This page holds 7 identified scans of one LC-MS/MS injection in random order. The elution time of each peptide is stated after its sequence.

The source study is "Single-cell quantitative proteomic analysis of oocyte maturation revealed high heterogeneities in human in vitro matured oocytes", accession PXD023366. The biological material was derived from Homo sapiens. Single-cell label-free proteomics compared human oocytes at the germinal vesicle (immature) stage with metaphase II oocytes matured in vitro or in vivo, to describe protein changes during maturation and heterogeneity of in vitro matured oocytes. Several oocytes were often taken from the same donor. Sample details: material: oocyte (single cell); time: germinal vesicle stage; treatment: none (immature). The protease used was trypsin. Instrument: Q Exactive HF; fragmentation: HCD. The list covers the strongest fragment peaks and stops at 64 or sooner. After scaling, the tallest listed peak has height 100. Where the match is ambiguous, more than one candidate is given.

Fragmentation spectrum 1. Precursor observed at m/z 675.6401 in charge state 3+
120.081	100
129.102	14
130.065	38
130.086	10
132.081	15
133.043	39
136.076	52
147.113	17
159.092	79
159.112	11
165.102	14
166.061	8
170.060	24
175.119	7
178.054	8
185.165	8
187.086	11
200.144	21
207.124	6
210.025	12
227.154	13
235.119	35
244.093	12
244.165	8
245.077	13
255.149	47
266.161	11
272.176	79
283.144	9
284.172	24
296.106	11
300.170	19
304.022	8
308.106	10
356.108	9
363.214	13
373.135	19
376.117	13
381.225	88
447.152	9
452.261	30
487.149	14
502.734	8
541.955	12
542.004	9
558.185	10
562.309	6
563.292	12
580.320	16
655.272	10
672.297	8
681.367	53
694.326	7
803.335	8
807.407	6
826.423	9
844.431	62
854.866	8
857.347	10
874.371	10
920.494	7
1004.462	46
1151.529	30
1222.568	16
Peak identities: 147.113 = y1 +K | 284.172 = y2 +H | 381.225 = y3 +P | 452.261 = y4 +A | 580.320 = y5 +Q | 681.367 = y6 +T | 844.431 = y7 +Y | 1004.462 = y8 +C[+57.0215] | 502.734 = y8^2 | 1151.529 = y9 +F | 1222.568 = y10 +A | 300.170 = b2 +WL | 672.297 = b5 +QDE | 803.335 = b6 +M | 874.371 = b7 +A | 129.102 = y1-H2O | 130.086 = y1-NH3 | 266.161 = y2-H2O | 363.214 = y3-H2O | 563.292 = y5-NH3 | 826.423 = y7-H2O | 854.866 = y14-NH3^2 | 655.272 = b5-NH3 | 857.347 = b7-NH3 | 272.176 = a2 | 207.124 = PH-CO internal | 235.119 = PH internal | 244.093 = QD internal | 245.077 = DE internal | 308.106 = FC[+57.0215] internal | 373.135 = QDE internal | 376.117 = DEM internal | 447.152 = DEMA internal | 120.081 = imm(F) | 133.043 = imm(C(cam)) | 136.076 = imm(Y) | 159.092 = imm(W)
Call: WLQDEMAFC[+57.0215]YTQAPHK (prob. 99%)
tR = 44.4 min

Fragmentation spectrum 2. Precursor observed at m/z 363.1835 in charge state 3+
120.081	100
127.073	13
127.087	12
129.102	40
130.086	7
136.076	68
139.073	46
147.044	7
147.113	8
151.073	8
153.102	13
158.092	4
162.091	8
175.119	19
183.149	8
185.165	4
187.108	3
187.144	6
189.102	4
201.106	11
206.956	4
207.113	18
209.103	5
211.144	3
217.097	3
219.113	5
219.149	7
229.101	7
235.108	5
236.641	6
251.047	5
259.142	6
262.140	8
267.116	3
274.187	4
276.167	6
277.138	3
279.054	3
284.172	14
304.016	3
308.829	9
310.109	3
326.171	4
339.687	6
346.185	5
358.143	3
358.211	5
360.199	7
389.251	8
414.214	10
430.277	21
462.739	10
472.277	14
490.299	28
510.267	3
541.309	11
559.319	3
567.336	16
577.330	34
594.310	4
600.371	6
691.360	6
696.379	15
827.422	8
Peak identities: 175.119 = y1 +R | 274.187 = y2 +V | 430.277 = y4 +GV | 567.336 = y5 +H | 284.172 = y5^2 | 696.379 = y6 +E | 827.422 = y7 +M | 414.214 = y7^2 | 462.739 = y8^2 +P | 308.829 = y8^3 | 358.143 = b6^2 | 158.092 = y1-NH3 | 339.687 = y6-H2O^2 | 136.076 = imm(Y)
Call: YPMEHGVVR (prob. 99%)
tR = 10.3 min

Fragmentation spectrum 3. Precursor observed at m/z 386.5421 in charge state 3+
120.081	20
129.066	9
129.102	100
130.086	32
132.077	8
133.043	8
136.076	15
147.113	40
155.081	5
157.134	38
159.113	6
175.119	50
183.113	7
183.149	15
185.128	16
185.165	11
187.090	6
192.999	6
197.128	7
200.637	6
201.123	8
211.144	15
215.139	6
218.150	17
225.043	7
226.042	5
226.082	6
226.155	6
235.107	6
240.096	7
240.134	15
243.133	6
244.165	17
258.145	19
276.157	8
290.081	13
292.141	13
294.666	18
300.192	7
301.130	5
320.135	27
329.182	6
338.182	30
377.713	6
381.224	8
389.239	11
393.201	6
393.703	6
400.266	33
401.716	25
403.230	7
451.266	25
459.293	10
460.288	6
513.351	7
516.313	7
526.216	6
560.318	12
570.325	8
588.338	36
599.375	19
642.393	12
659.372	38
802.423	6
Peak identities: 175.119 = y1 +R | 400.266 = y3 +PK | 200.637 = y3^2 | 513.351 = y4 +I | 642.393 = y5 +E | 802.423 = y6 +C[+57.0215] | 401.716 = y6^2 | 393.201 = y6-NH3^2 | 226.082 = b2-NH3 | 338.182 = b3-H2O | 133.043 = imm(C(cam)) | 393.703 = y6-NH3^2 isotope
Call: NQLC[+57.0215]EIPKR (prob. 99%)
tR = 9.8 min

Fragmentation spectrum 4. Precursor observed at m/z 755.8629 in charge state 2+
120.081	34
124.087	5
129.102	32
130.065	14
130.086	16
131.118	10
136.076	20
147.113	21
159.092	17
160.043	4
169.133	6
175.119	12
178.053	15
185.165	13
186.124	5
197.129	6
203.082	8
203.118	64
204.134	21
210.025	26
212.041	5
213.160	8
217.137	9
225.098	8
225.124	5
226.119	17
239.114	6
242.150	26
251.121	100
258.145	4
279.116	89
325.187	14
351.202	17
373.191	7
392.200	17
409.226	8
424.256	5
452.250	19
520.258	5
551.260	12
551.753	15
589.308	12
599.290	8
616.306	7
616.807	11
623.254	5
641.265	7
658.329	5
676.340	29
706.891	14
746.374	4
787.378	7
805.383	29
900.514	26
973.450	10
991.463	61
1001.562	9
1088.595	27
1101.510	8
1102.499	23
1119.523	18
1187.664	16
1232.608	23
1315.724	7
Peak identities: 147.113 = y1 +K | 204.134 = y2 +G | 351.202 = y3 +F | 452.250 = y4 +T | 589.308 = y5 +H | 676.340 = y6 +S | 805.383 = y7 +E | 991.463 = y8 +W | 1119.523 = y9 +Q | 1232.608 = y10 +L | 616.807 = y10^2 | 279.116 = b2 +FM | 392.200 = b3 +L | 520.258 = b4 +Q | 129.102 = y1-H2O | 130.086 = y1-NH3 | 186.124 = y2-H2O | 658.329 = y6-H2O | 787.378 = y7-H2O | 973.450 = y8-H2O | 1101.510 = y9-H2O | 1102.499 = y9-NH3 | 551.260 = y9-H2O^2 | 551.753 = y9-NH3^2 | 251.121 = a2 | 225.098 = SH internal | 239.114 = HT internal | 242.150 = LQ internal | 373.191 = MLQ internal | 120.081 = imm(F) | 159.092 = imm(W)
Call: FMLQWESHTFGK (prob. 99%)
Apparently also in the isolation window: VPQVSTPTLVEVSR (2+, m/z 756.43): 175.119 = y1 | 197.129 = b2 | 325.187 = b3 | 424.256 = b4 | 900.514 = y8 | 1001.562 = y9 | 1088.595 = y10 | 1187.664 = y11 | 1315.724 = y12
tR = 43.0 min

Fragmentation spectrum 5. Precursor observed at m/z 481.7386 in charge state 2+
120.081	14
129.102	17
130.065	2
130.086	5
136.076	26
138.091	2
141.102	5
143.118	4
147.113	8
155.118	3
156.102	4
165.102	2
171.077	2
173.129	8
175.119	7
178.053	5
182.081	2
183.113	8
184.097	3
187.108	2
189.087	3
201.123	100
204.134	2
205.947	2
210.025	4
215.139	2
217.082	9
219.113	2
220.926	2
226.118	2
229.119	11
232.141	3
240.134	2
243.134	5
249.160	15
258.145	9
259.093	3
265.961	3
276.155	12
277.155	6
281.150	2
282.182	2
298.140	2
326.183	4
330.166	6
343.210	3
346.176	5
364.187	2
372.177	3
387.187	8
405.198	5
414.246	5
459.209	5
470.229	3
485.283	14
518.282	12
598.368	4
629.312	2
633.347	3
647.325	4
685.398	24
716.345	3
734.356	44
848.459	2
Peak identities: 147.113 = y1 +K | 276.155 = y2 +E | 405.198 = y3 +E | 518.282 = y4 +L | 647.325 = y5 +E | 734.356 = y6 +S | 229.119 = b2 +DL | 129.102 = y1-H2O | 130.086 = y1-NH3 | 258.145 = y2-H2O | 387.187 = y3-H2O | 629.312 = y5-H2O | 716.345 = y6-H2O | 298.140 = b3-H2O | 201.123 = a2 | 189.087 = SE-CO internal | 215.139 = EL-CO internal | 217.082 = SE internal | 243.134 = EL internal | 259.093 = EE internal | 330.166 = LSE internal | 372.177 = ELE internal | 459.209 = SELE internal
Call: DLSELEEK (prob. 99%)
tR = 20.0 min

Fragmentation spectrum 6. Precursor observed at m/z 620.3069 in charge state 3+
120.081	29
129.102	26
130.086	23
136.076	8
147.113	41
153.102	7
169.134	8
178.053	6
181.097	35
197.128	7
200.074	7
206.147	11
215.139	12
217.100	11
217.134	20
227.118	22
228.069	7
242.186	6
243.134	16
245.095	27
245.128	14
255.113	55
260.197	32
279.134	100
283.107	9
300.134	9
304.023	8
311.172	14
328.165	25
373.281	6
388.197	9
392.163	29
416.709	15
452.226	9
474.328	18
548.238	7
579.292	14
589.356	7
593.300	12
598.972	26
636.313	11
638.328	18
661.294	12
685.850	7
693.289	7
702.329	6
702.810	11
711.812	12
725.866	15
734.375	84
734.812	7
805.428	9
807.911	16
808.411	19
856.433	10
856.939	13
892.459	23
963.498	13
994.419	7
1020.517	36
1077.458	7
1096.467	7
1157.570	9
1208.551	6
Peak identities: 147.113 = y1 +K | 260.197 = y2 +L | 373.281 = y3 +L | 474.328 = y4 +T | 589.356 = y5 +D | 805.428 = y7 +SE | 892.459 = y8 +S | 963.498 = y9 +A | 1020.517 = y10 +G | 1157.570 = y11 +H | 579.292 = y11^2 | 636.313 = y12^2 +N | 685.850 = y13^2 +V | 734.375 = y14^2 +P | 807.911 = y15^2 +F | 856.433 = y16^2 +P | 245.095 = b2 +M[+15.9949]P | 392.163 = b3 +F | 702.329 = b6 +PVN | 693.289 = b13^2 | 129.102 = y1-H2O | 130.086 = y1-NH3 | 242.186 = y2-H2O | 725.866 = y14-NH3^2 | 181.097 = b2-CH4SO | 328.165 = b3-CH4SO | 638.328 = b6-CH4SO | 734.812 = b14-H2O^2 | 217.100 = a2 | 598.972 = precursor-CH4SO^3 | 169.134 = PV-CO internal | 197.128 = PV internal | 215.139 = TL internal | 217.134 = PF-CO internal | 245.128 = PF internal | 311.172 = PVN internal | 120.081 = imm(F) | 808.411 = y15^2 isotope | 856.939 = y16^2 isotope
Call: M[+15.9949]PFPVNHGASSEDTLLK (prob. 99%)
tR = 32.4 min

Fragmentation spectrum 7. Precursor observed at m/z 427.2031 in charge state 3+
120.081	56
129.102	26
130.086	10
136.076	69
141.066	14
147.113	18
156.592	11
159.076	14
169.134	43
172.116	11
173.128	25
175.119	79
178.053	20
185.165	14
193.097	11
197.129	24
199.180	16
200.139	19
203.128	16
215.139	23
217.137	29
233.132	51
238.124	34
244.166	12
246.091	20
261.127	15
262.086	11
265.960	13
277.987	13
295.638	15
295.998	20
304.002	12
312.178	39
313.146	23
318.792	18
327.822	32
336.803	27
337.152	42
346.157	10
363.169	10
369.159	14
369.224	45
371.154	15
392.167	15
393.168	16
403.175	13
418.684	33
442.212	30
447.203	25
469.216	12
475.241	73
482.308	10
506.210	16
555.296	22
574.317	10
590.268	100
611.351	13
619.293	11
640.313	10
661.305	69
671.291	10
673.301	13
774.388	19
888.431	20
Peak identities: 175.119 = y1 +R | 312.178 = y2 +H | 156.592 = y2^2 | 475.241 = y3 +Y | 238.124 = y3^2 | 590.268 = y4 +D | 295.638 = y4^2 | 661.305 = y5 +A | 774.388 = y6 +L | 888.431 = y7 +N | 261.127 = b2 +M[+15.9949]I | 392.167 = b3 +M | 506.210 = b4 +N | 619.293 = b5 +L | 197.129 = b2-CH4SO | 442.212 = b4-CH4SO | 555.296 = b5-CH4SO | 673.301 = b6-NH3 | 233.132 = a2 | 246.091 = MN internal | 136.076 = imm(Y)
Call: M[+15.9949]IMNLADYHR (prob. 95%)
tR = 23.2 min